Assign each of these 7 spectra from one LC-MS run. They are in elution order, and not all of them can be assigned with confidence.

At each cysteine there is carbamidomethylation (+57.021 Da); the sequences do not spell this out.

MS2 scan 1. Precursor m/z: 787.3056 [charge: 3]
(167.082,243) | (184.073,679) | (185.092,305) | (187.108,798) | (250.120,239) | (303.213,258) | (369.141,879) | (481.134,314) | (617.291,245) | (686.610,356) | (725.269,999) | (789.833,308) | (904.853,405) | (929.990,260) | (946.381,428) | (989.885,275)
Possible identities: {"VSPST[+79.9663]DDDDDEGEEEKNDRK": "75%", "VSPS[+79.9663]TDDDDDEGEEEKNDRK": "15%"}
The doubt is over which residue is modified.
Protein's organism: Caenorhabditis elegans
Matched peaks, assuming the first:
(167.082,243) "none" | (184.073,679) "none" | (185.092,305) "none" | (187.108,798) "b(2)" | (250.120,239) "none" | (303.213,258) "y(2)" | (369.141,879) "none" | (481.134,314) "internal-PST[+79.9663]D" | (617.291,245) "y(10)^2" | (686.610,356) "none" | (725.269,999) "y(18)^3" | (789.833,308) "y(13)^2" | (904.853,405) "y(15)^2" | (929.990,260) "none" | (946.381,428) "y(16)-98^2" | (989.885,275) "y(17)-98^2"

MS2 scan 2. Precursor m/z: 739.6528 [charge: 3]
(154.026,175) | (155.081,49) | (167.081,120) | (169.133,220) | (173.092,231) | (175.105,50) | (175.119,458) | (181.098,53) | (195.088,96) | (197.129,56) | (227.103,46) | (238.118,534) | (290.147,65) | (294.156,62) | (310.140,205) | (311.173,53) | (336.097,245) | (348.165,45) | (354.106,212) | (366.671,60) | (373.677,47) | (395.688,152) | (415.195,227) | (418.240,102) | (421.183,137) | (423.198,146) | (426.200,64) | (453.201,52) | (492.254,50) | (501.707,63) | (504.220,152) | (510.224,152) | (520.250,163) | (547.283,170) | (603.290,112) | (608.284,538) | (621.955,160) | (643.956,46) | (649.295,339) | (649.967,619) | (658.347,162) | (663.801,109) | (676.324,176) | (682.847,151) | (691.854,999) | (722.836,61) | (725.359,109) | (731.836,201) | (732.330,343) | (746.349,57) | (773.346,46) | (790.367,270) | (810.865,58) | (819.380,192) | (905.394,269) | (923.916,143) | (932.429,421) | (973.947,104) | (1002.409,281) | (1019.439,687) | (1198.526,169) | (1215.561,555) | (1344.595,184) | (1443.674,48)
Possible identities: {"ATT[+79.9663]PEGHVEPVNDNEEKDR": "99%"}
Molecular formula: C87H138N27O39P | Theoretical neutral mass: 2215.9383 Da | Mass error: -0.8 ppm | Protein's organism: Caenorhabditis elegans
Matched peaks:
(154.026,175) "none" | (155.081,49) "b(2)-18" | (167.081,120) "none" | (169.133,220) "internal-PV-28" | (173.092,231) "b(2)" | (175.105,50) "none" | (175.119,458) "y(1)" | (181.098,53) "none" | (195.088,96) "internal-GH" | (197.129,56) "internal-PV" | (227.103,46) "internal-PE" | (238.118,534) "none" | (290.147,65) "y(2)" | (294.156,62) "internal-GHV" | (310.140,205) "none" | (311.173,53) "internal-PVN" | (336.097,245) "b(3)-18" | (348.165,45) "none" | (354.106,212) "b(3)" | (366.671,60) "none" | (373.677,47) "none" | (395.688,152) "y(6)^2" | (415.195,227) "none" | (418.240,102) "y(3)" | (421.183,137) "internal-PEGH" | (423.198,146) "internal-EGHV" | (426.200,64) "internal-PVND" | (453.201,52) "y(7)^2" | (492.254,50) "none" | (501.707,63) "b(9)^2" | (504.220,152) "none" | (510.224,152) "y(8)^2" | (520.250,163) "internal-PEGHV" | (547.283,170) "y(4)" | (603.290,112) "none" | (608.284,538) "y(10)^2" | (621.955,160) "y(16)^3" | (643.956,46) "none" | (649.295,339) "internal-PEGHVE" | (649.967,619) "none" | (658.347,162) "none" | (663.801,109) "y(11)-18^2" | (676.324,176) "y(5)" | (682.847,151) "none" | (691.854,999) "none" | (722.836,61) "none" | (725.359,109) "none" | (731.836,201) "none" | (732.330,343) "none" | (746.349,57) "none" | (773.346,46) "y(6)-17" | (790.367,270) "y(6)" | (810.865,58) "y(14)-17^2" | (819.380,192) "y(14)^2" | (905.394,269) "y(7)" | (923.916,143) "y(16)-17^2" | (932.429,421) "y(16)^2" | (973.947,104) "y(17)-98^2" | (1002.409,281) "none" | (1019.439,687) "y(8)" | (1198.526,169) "b(11)" | (1215.561,555) "y(10)" | (1344.595,184) "y(11)" | (1443.674,48) "y(12)"

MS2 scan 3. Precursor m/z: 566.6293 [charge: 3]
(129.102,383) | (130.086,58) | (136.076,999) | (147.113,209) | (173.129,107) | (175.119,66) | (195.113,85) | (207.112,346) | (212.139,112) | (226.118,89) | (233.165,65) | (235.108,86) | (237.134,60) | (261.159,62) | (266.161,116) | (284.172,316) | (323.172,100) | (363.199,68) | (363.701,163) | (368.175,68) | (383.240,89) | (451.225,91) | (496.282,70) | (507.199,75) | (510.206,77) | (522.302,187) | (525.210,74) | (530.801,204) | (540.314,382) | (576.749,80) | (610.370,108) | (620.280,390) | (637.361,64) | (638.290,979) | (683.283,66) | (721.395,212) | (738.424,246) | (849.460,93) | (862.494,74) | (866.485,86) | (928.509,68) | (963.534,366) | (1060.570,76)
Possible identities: {"KAS[+79.9663]GTLPPQQQVVHK": "90%", "KASGT[+79.9663]LPPQQQVVHK": "10%"}
The doubt is over which residue is modified.
Molecular formula: C71H121N22O24P | Theoretical neutral mass: 1696.8662 Da | Mass error: -0.1 ppm | Protein's organism: Caenorhabditis elegans
Matched peaks, assuming the first:
(129.102,383) "y(1)-18" | (130.086,58) "y(1)-17" | (136.076,999) "none" | (147.113,209) "y(1)" | (173.129,107) "none" | (175.119,66) "none" | (195.113,85) "internal-PP" | (207.112,346) "none" | (212.139,112) "none" | (226.118,89) "internal-PQ" | (233.165,65) "none" | (235.108,86) "none" | (237.134,60) "internal-VH" | (261.159,62) "none" | (266.161,116) "y(2)-18" | (284.172,316) "y(2)" | (323.172,100) "internal-PPQ" | (363.199,68) "none" | (363.701,163) "none" | (368.175,68) "b(7)^2" | (383.240,89) "y(3)" | (451.225,91) "none" | (496.282,70) "none" | (507.199,75) "b(5)-18" | (510.206,77) "none" | (522.302,187) "none" | (525.210,74) "b(5)" | (530.801,204) "y(9)^2" | (540.314,382) "b(6)-98" | (576.749,80) "none" | (610.370,108) "y(5)" | (620.280,390) "b(6)-18" | (637.361,64) "b(7)-98" | (638.290,979) "b(6)" | (683.283,66) "none" | (721.395,212) "y(6)-17" | (738.424,246) "y(6)" | (849.460,93) "y(7)-17" | (862.494,74) "none" | (866.485,86) "y(7)" | (928.509,68) "none" | (963.534,366) "y(8)" | (1060.570,76) "none"

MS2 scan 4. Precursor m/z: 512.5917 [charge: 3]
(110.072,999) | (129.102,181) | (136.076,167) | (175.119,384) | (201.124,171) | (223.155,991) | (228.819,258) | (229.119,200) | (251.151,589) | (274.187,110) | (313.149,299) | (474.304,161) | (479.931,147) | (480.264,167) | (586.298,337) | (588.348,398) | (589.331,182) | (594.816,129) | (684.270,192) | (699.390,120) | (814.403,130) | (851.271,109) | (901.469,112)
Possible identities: {"HITS[+79.9663]VDSKNSLVR": "45%", "HITSVDS[+79.9663]KNSLVR": "25%", "HIT[+79.9663]SVDSKNSLVR": "20%"}
The doubt is over which residue is modified.
Matched peaks, assuming the first:
(110.072,999) "immonium H" | (129.102,181) "none" | (136.076,167) "none" | (175.119,384) "y(1)" | (201.124,171) "internal-SL" | (223.155,991) "a(2)" | (228.819,258) "none" | (229.119,200) "none" | (251.151,589) "b(2)" | (274.187,110) "y(2)" | (313.149,299) "none" | (474.304,161) "y(4)" | (479.931,147) "precursor-98^3" | (480.264,167) "precursor-98^3 isotope" | (586.298,337) "none" | (588.348,398) "y(5)" | (589.331,182) "none" | (594.816,129) "none" | (684.270,192) "none" | (699.390,120) "none" | (814.403,130) "none" | (851.271,109) "none" | (901.469,112) "y(8)-17"

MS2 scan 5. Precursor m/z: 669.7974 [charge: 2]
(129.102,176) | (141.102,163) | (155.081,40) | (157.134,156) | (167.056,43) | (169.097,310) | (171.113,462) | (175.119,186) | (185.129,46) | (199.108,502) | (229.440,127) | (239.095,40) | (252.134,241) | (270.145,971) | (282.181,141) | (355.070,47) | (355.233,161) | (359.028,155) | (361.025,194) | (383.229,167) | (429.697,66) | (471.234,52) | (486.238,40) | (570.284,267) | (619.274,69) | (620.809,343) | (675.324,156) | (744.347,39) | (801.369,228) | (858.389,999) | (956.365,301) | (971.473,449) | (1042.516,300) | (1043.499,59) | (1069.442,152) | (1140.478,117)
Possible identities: {"TPALGGS[+79.9663]CGPSVR": "99%"}
Molecular formula: C51H88N17O21PS | Theoretical neutral mass: 1337.5799 Da | Mass error: +0.3 ppm | Protein's organism: Caenorhabditis elegans
Matched peaks:
(129.102,176) "none" | (141.102,163) "internal-PA-28" | (155.081,40) "internal-GP" | (157.134,156) "internal-AL-28" | (167.056,43) "none" | (169.097,310) "internal-PA" | (171.113,462) "a(2)" | (175.119,186) "y(1)" | (185.129,46) "internal-AL" | (199.108,502) "b(2)" | (229.440,127) "none" | (239.095,40) "none" | (252.134,241) "b(3)-18" | (270.145,971) "b(3)" | (282.181,141) "internal-PAL" | (355.070,47) "none" | (355.233,161) "a(4)" | (359.028,155) "none" | (361.025,194) "none" | (383.229,167) "b(4)" | (429.697,66) "y(9)-98^2" | (471.234,52) "none" | (486.238,40) "y(10)-98^2" | (570.284,267) "y(12)-98^2" | (619.274,69) "y(12)^2" | (620.809,343) "precursor-98^2" | (675.324,156) "y(6)" | (744.347,39) "y(7)-98" | (801.369,228) "y(8)-98" | (858.389,999) "y(9)-98" | (956.365,301) "y(9)" | (971.473,449) "y(10)-98" | (1042.516,300) "y(11)-98" | (1043.499,59) "none" | (1069.442,152) "y(10)" | (1140.478,117) "y(11)"

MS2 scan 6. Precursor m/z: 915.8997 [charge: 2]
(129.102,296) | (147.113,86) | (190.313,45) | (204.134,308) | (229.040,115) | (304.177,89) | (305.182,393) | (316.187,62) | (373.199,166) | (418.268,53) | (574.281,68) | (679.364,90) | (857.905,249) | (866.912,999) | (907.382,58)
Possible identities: {"RFS[+79.9663]SNSTYESSSLTGK": "65%", "RFSS[+79.9663]NSTYESSSLTGK": "15%", "RFSSNS[+79.9663]TYESSSLTGK": "10%"}
The doubt is over which residue is modified.
Protein's organism: Caenorhabditis elegans
Matched peaks, assuming the first:
(129.102,296) "y(1)-18" | (147.113,86) "y(1)" | (190.313,45) "none" | (204.134,308) "y(2)" | (229.040,115) "none" | (304.177,89) "b(2)" | (305.182,393) "y(3)" | (316.187,62) "none" | (373.199,166) "b(3)-98" | (418.268,53) "y(4)" | (574.281,68) "none" | (679.364,90) "y(7)" | (857.905,249) "none" | (866.912,999) "precursor-98^2" | (907.382,58) "precursor-17^2"

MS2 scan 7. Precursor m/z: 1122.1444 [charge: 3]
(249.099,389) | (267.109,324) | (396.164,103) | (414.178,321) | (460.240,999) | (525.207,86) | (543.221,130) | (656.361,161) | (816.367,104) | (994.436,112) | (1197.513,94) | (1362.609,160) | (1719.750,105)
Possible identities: {"EHFEPEDDHSPVVQTQEYSASES[+79.9663]PVPSEK": "35%", "EHFEPEDDHS[+79.9663]PVVQTQEYSASESPVPSEK": "10%", "EHFEPEDDHSPVVQTQEYSAS[+79.9663]ESPVPSEK": "10%", "EHFEPEDDHSPVVQTQEYS[+79.9663]ASESPVPSEK": "5%"}
The doubt is over which residue is modified.
Matched peaks, assuming the first:
(249.099,389) "b(2)-18" | (267.109,324) "b(2)" | (396.164,103) "b(3)-18" | (414.178,321) "b(3)" | (460.240,999) "y(4)" | (525.207,86) "b(4)-18" | (543.221,130) "b(4)" | (656.361,161) "y(6)" | (816.367,104) "none" | (994.436,112) "none" | (1197.513,94) "y(11)" | (1362.609,160) "y(25)-98^2" | (1719.750,105) "none"

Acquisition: The sample analysed here came from Caenorhabditis elegans. The proteins had been digested by trypsin. For these measurements the instrument was Q Exactive HF and fragmentation was done by HCD.